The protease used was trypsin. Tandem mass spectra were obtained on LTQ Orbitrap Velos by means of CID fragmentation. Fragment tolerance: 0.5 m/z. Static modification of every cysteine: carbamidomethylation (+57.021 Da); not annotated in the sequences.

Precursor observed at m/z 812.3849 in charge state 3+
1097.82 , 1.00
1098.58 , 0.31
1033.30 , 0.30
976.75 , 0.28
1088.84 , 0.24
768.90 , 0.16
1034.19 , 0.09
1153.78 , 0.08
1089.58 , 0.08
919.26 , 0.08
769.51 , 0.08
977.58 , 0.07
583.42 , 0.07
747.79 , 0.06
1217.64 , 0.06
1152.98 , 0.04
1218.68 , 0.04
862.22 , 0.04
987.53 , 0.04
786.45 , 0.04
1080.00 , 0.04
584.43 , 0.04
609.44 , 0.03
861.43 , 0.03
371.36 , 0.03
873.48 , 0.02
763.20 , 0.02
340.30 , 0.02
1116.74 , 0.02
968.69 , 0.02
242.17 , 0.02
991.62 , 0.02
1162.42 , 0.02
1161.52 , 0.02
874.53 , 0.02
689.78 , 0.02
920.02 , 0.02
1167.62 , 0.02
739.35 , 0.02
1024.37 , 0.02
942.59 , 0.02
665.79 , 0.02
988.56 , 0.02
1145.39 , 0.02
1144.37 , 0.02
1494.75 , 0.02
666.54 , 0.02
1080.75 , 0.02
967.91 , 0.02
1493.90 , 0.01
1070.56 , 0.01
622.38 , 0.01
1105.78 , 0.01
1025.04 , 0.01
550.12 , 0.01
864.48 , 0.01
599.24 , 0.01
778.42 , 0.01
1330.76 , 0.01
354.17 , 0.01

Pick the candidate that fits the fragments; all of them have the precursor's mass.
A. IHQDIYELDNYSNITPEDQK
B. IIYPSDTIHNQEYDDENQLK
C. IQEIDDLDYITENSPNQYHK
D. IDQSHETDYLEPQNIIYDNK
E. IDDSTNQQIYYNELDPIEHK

C (IQEIDDLDYITENSPNQYHK). Matches (b and y ions) = 4 for A, 9 for B, 23 for C, 5 for D and 2 for E.

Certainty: confident, 99%
What each peak is: 1097.82 -> y(18)²⁺, 1033.30 -> y(17)²⁺, 976.75 -> y(16)²⁺, 1088.84 -> y(18)-H2O²⁺, 768.90 -> y(19)-H2O³⁺, 919.26 -> y(15)²⁺, 769.51 -> y(6)-NH3, 1217.64 -> y(10), 1218.68 -> b(10), 987.53 -> y(8), 786.45 -> y(6), 609.44 -> y(10)²⁺, 861.43 -> y(14)²⁺, 371.36 -> b(3), 873.48 -> y(7), 1116.74 -> y(9), 242.17 -> b(2), 988.56 -> y(8) iso1, 1330.76 -> y(11)